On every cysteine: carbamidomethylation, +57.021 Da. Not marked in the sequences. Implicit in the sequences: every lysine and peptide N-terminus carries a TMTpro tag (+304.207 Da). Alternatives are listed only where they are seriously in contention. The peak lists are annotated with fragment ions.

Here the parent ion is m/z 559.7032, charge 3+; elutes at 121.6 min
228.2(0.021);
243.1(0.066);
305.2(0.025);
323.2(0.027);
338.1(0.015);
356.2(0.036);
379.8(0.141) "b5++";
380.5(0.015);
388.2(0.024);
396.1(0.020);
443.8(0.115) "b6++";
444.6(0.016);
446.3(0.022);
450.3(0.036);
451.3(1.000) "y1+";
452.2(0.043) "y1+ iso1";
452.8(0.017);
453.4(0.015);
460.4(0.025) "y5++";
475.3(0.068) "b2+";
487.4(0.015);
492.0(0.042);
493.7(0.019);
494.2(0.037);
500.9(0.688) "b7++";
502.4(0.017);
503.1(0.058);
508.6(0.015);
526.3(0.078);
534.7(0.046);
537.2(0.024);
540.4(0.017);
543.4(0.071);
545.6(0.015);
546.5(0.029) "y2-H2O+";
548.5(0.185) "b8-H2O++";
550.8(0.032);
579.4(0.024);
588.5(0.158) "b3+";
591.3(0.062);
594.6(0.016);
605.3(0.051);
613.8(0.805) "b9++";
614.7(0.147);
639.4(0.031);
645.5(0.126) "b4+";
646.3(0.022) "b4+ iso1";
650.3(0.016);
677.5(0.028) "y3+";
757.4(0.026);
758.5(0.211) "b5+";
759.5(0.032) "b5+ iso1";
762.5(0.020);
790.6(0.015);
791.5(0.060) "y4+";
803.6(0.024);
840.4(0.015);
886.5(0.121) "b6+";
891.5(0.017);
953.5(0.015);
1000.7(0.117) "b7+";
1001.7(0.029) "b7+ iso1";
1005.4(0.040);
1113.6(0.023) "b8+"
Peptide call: GLLGLQNLLK, firm
Modifications: only the fixed ones; Elemental formula: C65[13C]14H139N15[15N]4O19; Calculated monoisotopic mass: 1676.0846 Da; Bonds covered: 8 of 9; Precursor neutral mass: 1676.088 Da

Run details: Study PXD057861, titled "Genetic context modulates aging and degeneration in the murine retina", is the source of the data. Biological source: Mus musculus. The digesting enzyme was trypsin. MS/MS on Orbitrap Eclipse, fragmentation by CID. Fragments were measured at unit resolution, so match them within 0.5 m/z.